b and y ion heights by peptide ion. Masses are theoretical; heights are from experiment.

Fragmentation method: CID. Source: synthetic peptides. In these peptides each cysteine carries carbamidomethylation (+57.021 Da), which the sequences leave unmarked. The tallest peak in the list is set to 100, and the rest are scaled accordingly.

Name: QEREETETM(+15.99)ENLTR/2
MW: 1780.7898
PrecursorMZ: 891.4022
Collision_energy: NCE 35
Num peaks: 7
503.294 50 y4
672.295 25 b5
762.852 75 y12++
827.373 100 y13++
880.419 50 y7
902.385 50 b7
1110.510 50 y9

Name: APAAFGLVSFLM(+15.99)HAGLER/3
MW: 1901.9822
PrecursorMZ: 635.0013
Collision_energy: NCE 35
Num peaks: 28
240.134 10 b3
311.171 9 b4
341.685 3 y6++
415.203 4 y7++
417.246 1 y3
458.240 10 b5
471.745 3 y8++
474.267 10 y4
515.261 4 b6
545.304 18 y5
588.795 26 y10++
638.329 3 y11++
679.850 4 b13++
682.363 10 y6
694.871 16 y12++
715.368 4 b14++
723.382 85 y13++
727.414 5 b8
796.916 100 y14++
800.421 6 b16++
814.446 3 b9
829.398 8 y7
832.435 54 y15++
864.943 3 b17++
867.953 95 y16++
916.480 6 y17++
942.483 3 y8
1176.583 4 y10

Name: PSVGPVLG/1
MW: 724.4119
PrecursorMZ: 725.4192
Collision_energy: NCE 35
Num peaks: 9
284.160 2 b3
341.182 4 b4
385.245 21 y4
438.235 10 b5
442.266 21 y5
537.303 37 b6
541.334 30 y6
628.366 4 y7
650.387 100 b7

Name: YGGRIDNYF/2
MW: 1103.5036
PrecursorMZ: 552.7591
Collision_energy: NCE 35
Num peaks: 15
166.086 41 y1
278.114 14 b3
329.150 32 y2
388.688 8 b7++
434.215 14 b4
443.193 5 y3
470.220 92 b8++
471.227 100 y8++
547.299 5 b5
662.326 24 b6
776.369 59 b7
827.405 5 y6
884.426 5 y7
939.432 97 b8
941.448 14 y8

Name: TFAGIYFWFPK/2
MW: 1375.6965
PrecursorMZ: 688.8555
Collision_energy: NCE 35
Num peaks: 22
244.166 14 y2
249.123 12 b2
320.160 6 b3
377.182 8 b4
391.234 35 y3
444.226 7 y6++
490.266 25 b5
500.768 2 y7++
529.279 1 y8++
564.797 13 y9++
577.313 15 y4
638.332 16 y10++
653.329 16 b6
724.382 25 y5
800.398 7 b7
887.445 100 y6
986.477 24 b8
1000.529 9 y7
1057.551 38 y8
1128.588 67 y9
1133.546 28 b9
1230.598 8 b10

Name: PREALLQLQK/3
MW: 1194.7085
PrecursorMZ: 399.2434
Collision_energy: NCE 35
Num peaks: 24
147.113 10 y1
227.624 11 b4++
254.161 7 b2
258.661 17 y4++
275.171 8 y2
284.166 34 b5++
315.203 34 y5++
340.708 60 b6++
371.745 7 y6++
383.204 5 b3
388.255 61 y3
404.737 4 b7++
407.263 8 y7++
454.241 28 b4
461.279 19 b8++
516.314 100 y4
525.309 41 b9++
549.835 2 y9++
567.325 88 b5
629.398 38 y5
680.409 19 b6
742.482 1 y6
808.468 6 b7
921.552 1 b8

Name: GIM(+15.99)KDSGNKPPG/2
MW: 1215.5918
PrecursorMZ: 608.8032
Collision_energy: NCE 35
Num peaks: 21
173.092 2 y2
270.145 70 y3
318.148 7 b3
398.240 5 y4
446.243 5 b4
512.283 7 y5
522.761 11 b10++
523.750 32 y10++
561.270 18 b5
569.304 9 y6
571.287 2 b11++
580.292 2 y11++
648.302 5 b6
656.336 23 y7
705.324 5 b7
771.363 18 y8
819.367 9 b8
899.458 11 y9
947.461 100 b9
1044.514 5 b10
1046.494 2 y10

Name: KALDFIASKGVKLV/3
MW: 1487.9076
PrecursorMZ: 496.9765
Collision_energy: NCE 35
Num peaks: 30
157.115 4 b3++
231.170 8 y2
313.223 2 b3
322.229 4 y6++
344.705 2 b6++
359.265 6 y3
365.745 8 y7++
380.224 6 b7++
401.263 12 y8++
423.740 8 b8++
428.250 10 b4
458.334 35 y4
487.787 18 b9++
515.355 16 y5
516.298 6 b10++
531.340 22 y10++
565.832 12 b11++
575.319 22 b5
588.853 12 y11++
629.880 43 b12++
643.450 16 y6
645.395 43 y12++
680.914 100 y13++
686.422 22 b13++
688.403 14 b6
730.482 10 y7
759.440 8 b7
801.519 14 y8
846.472 8 b8
1130.657 4 b11

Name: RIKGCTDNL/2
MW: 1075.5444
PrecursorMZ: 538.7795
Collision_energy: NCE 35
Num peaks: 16
228.158 3 b4++
246.145 16 y2
308.173 2 b5++
358.697 7 b6++
361.172 2 y3
398.287 3 b3
416.211 85 b7++
455.309 57 b4
460.729 3 y8++
462.219 5 y4
473.232 100 b8++
615.340 17 b5
622.250 13 y5
716.387 11 b6
831.414 59 b7
945.457 1 b8